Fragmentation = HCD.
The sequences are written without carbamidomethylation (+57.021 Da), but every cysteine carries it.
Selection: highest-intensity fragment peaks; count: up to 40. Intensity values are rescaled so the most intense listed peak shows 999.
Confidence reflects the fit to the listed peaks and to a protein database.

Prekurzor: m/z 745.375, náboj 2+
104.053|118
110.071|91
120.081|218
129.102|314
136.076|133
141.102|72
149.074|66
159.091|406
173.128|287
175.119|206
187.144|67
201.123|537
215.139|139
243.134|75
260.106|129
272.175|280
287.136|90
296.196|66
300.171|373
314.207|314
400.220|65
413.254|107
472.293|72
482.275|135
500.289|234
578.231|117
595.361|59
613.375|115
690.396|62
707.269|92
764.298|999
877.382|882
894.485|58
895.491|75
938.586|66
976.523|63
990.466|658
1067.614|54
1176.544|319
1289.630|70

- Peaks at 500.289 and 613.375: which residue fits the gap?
  Here the gap is 113.086, a match for leucine or isoleucine (L/I) with its residue mass of 113.084.

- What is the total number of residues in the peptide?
  12 amino acid residues.

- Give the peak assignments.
  y6 (764.30), y7 (877.38), y8 (990.47), b2 (201.12), W immonium (159.09), LW internal (300.17), y9 (1176.54), b3 (314.21), a2 (173.13), LW-CO internal (272.18), b4 (500.29), y1 (175.12), b4-H2O (482.28), y4 (578.23), b5 (613.38), ILW internal (413.25), y2-NH3 (287.14), a4 (472.29), y10 (1289.63), b3-H2O (296.20), b5-H2O (595.36)

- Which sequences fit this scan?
  SILWLIGENCER
Est. probability: 99%

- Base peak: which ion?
  Ion: y6. m/z: 764.298. Corresponds to the last 6 residues (GENCER), charge 1+.